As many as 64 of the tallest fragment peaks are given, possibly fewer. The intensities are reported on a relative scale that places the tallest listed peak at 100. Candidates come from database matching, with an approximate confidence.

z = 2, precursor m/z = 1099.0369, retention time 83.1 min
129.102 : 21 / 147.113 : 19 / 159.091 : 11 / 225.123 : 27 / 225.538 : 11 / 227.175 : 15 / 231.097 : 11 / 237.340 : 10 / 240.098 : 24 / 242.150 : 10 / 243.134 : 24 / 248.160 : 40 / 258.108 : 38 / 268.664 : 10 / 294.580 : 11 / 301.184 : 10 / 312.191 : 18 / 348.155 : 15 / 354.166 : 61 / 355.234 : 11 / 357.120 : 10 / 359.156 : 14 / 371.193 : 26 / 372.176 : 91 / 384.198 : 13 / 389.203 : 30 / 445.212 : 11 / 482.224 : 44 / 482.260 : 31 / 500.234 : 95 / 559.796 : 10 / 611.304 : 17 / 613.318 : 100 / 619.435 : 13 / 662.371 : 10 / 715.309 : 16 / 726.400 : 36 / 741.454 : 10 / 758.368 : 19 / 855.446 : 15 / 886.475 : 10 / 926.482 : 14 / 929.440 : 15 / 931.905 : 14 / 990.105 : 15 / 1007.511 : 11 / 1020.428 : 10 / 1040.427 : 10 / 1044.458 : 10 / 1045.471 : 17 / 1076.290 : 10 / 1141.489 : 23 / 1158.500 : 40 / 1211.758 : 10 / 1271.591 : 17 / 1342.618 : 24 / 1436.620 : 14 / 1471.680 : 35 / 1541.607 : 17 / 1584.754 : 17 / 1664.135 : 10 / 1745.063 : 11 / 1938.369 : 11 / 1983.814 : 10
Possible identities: {"(+42.01)-VTEQLIEAINNGDFEAYTK": "99%"}
Modifications: acetylation on the N-terminus
Chemical formula: C97H149N23O35
Calculated mass: 2196.0586 Da
Matched intensity: 71%
Backbone bonds with an ion: 14 of 18
Order not fixed by the main ion series: V1-T2, N11-D13, A16-Y17
Fragment ions: y1 at 147.113, y2 at 248.160, y4 at 482.260, y5 at 611.304, y6 at 758.368, y9 at 1044.458, y10 at 1158.500, y11 at 1271.591, y12 at 1342.618, y13 at 1471.680, y14 at 1584.754, b2 at 243.134, b3 at 372.176, b4 at 500.234, b5 at 613.318, b6 at 726.400, b7 at 855.446, b8 at 926.482, y1-H2O at 129.102, y10-NH3 at 1141.489, b2-H2O at 225.123, b3-H2O at 354.166, b4-H2O at 482.224, internal LI at 227.175, internal TE at 231.097, internal EQ-H2O at 240.098, internal QL at 242.150, internal EQ at 258.108, internal FEA at 348.155, internal QLI at 355.234, internal TEQ at 359.156, internal EQL at 371.193

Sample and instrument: Sample from Homo sapiens. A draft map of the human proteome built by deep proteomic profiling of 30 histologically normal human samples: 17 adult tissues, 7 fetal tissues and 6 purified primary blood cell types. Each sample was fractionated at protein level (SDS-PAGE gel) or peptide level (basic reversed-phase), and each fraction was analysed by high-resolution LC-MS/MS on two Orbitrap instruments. Sample conditions: clinical group: histologically normal; time: adult; material: frontal cortex; extract: basic reversed-phase peptide fractionation; method: basic reversed-phase fractionation, LTQ Orbitrap Elite; fraction: 05. The peptides result from digestion with trypsin. Fragmented using HCD.